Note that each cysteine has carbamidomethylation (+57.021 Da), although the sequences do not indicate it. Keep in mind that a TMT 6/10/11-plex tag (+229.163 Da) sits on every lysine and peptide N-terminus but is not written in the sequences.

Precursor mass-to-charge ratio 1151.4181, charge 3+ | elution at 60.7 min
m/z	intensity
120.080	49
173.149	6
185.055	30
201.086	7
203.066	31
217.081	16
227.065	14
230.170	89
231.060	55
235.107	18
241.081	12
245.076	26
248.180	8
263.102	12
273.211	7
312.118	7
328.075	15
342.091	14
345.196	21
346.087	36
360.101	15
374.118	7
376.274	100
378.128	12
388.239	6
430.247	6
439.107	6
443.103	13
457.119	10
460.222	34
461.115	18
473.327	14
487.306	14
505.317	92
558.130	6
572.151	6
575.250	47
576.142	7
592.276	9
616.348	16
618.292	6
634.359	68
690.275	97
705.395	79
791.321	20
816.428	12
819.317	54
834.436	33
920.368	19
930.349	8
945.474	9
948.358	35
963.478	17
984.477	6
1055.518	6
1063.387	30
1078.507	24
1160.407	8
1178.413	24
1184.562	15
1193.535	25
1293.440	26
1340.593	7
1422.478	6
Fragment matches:
  376.274 y1 +K
  505.317 y2 +E
  634.359 y3 +E
  705.395 y4 +A
  834.436 y5 +E
  963.478 y6 +E
  1078.507 y7 +D
  1193.535 y8 +D
  1340.593 y9 +F
  345.196 b1 +D
  460.222 b2 +D
  575.250 b3 +D
  690.275 b4 +D
  819.317 b5 +E
  948.358 b6 +E
  1063.387 b7 +D
  1178.413 b8 +D
  1293.440 b9 +D
  1422.478 b10 +E
  487.306 y2-H2O
  616.348 y3-H2O
  816.428 y5-H2O
  945.474 y6-H2O
  930.349 b6-H2O
  1160.407 b8-H2O
  791.321 a5
  920.368 a6
  201.086 int. EA
  203.066 int. DD-CO
  217.081 int. DE-CO
  227.065 int. DE-H2O
  231.060 int. DD
  235.107 int. DF-CO
  245.076 int. DE
  263.102 int. DF
  342.091 int. DDE-H2O
  346.087 int. DDD
  360.101 int. DDE
  374.118 int. DEE
  378.128 int. DDF
  461.115 int. DDDD
  120.080 imm F
  230.170 tag ion
Possible sequences: {"DDDDEEDDDEDDDDDDFDDEEAEEK": "99%"}
Modified residues: only the fixed ones | Monoisotopic mass: 3451.2392 Da | Bond coverage: 19 of 24 | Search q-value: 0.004 | Protein's organism: Homo sapiens | Neutral mass: 3451.232 Da | Order not shown by the fragments: none

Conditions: Source organism: Homo sapiens. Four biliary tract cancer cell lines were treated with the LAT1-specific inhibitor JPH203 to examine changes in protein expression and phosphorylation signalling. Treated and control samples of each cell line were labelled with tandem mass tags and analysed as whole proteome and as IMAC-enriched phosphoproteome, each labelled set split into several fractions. Sample details: strain: HuCCT1; material: biliary tract cancer cells; extract: IMAC phosphopeptide enrichment. Cleaved with trypsin. Instrument for these spectra: Q Exactive.